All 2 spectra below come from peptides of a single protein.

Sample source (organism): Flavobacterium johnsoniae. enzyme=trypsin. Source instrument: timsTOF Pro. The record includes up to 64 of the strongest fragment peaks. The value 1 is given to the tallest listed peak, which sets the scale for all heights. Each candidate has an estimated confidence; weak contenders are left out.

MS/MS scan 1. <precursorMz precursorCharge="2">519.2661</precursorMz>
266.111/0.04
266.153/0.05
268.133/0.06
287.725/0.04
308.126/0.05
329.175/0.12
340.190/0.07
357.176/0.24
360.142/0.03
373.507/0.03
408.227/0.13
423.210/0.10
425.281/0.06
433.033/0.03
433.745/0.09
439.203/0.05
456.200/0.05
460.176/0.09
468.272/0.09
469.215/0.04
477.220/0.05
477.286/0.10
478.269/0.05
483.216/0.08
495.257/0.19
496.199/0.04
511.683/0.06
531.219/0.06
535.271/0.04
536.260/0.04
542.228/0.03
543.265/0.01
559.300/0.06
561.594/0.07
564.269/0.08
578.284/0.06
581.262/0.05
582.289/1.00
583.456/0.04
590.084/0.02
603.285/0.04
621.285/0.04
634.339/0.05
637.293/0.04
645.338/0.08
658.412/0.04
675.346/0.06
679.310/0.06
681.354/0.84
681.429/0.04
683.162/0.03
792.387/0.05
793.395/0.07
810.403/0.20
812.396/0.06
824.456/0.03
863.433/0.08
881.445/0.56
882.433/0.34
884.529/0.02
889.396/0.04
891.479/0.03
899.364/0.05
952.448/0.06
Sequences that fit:
  GVAEVSSFGGK: 99%
Peaks accounted for: y4 408.227 | y5 495.257 | y6 582.289 | y7 681.354 | y8 810.403 | y9 881.445 | b4 357.176 | y6-H2O 564.269 | y8-H2O 792.387 | y9-H2O 863.433

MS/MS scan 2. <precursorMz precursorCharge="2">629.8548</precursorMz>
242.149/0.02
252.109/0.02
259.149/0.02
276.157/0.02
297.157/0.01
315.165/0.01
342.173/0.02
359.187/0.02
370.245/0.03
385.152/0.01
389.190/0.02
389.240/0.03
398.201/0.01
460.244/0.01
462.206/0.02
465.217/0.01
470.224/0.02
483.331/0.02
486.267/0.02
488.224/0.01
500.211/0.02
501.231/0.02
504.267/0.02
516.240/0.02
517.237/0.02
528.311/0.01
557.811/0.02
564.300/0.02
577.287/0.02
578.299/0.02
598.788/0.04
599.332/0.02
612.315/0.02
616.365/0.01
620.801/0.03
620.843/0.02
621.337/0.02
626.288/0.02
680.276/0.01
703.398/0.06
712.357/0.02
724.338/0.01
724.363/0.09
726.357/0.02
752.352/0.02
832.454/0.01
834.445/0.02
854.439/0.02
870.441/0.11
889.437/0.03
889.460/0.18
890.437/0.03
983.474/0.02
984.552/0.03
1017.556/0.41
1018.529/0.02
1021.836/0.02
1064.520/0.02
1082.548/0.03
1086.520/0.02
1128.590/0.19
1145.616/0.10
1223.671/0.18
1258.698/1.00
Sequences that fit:
  LQKGESNILEK: 99%
Peaks accounted for: y2 276.157 | y3 389.240 | y5 616.365 | y6 703.398 | y8 889.460 | y9 1017.556 | y10 1145.616 | b2 242.149 | b3 370.245 | y10-NH3 1128.590 | precursor-H2O++ 620.843 | precursor-NH3++ 621.337 | precursor 1258.698 | internal KGE-H2O 297.157 | internal KGE 315.165

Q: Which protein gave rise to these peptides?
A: Cobalt-zinc-cadmium resistance protein CzcA (SAMN05444388_1253, A0A1M6Y2J2).

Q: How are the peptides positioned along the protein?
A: GVAEVSSFGGK (177-187), LQKGESNILEK (1203-1213).

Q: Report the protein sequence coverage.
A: Residues covered: 22; residues in the protein: 1446; coverage: 2%.